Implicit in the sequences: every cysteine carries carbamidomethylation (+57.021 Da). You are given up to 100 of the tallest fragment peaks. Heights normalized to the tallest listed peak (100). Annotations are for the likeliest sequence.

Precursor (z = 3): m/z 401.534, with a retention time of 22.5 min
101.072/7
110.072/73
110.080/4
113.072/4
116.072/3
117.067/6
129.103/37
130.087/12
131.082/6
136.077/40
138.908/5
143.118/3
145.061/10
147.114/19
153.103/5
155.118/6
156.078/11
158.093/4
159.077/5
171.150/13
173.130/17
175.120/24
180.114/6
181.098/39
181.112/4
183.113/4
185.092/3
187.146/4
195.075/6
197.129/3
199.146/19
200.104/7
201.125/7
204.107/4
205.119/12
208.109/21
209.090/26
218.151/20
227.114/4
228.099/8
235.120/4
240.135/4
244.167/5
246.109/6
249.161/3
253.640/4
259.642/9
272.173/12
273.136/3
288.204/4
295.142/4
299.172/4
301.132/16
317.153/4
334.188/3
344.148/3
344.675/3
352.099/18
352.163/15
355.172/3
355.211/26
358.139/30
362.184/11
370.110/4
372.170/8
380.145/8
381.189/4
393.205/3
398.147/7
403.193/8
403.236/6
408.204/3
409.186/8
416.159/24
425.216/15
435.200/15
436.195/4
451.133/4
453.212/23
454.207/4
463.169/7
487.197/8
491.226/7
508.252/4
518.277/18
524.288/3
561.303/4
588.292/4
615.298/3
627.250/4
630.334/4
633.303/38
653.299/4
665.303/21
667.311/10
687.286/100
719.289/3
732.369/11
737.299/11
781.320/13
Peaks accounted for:
y1: 147.114
y2: 218.151
y3: 355.211
y4: 518.277
y4(2+): 259.642
y5: 633.303
y5(2+): 317.153
y6: 732.369
y1-18: 129.103
y1-17: 130.087
y2-17: 201.125
y5-18: 615.298
y7-18(2+): 408.204
b2-18: 208.109
b3-18: 295.142
b4-18: 352.163
b5-18: 453.212
b7-18: 667.311
a1: 101.072
int. SGT-18: 228.099
int. SGT: 246.109
int. YHA: 372.170
int. DYH: 416.159
int. DYHA: 487.197
imm(H): 110.072
imm(Y): 136.077
Hits: {"QPSGTVDYHAK": "near certain"}
Theoretical neutral mass: 1201.5728 Da
Backbone bonds with an ion: 6 of 10
Source protein: Squalene epoxidase ERG1 (ERG1, Q92206)
Position in protein: 184-194
Measured neutral mass: 1201.580 Da

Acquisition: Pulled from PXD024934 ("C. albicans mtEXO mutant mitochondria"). Species: Candida albicans. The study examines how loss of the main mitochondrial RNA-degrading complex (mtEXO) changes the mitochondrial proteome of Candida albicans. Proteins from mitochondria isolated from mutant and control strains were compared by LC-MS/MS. Experimental condition: material: isolated mitochondria; extract: FASP trypsin digest. Proteins were digested with trypsin. MS instrument: LTQ Orbitrap Elite | fragmentation: HCD.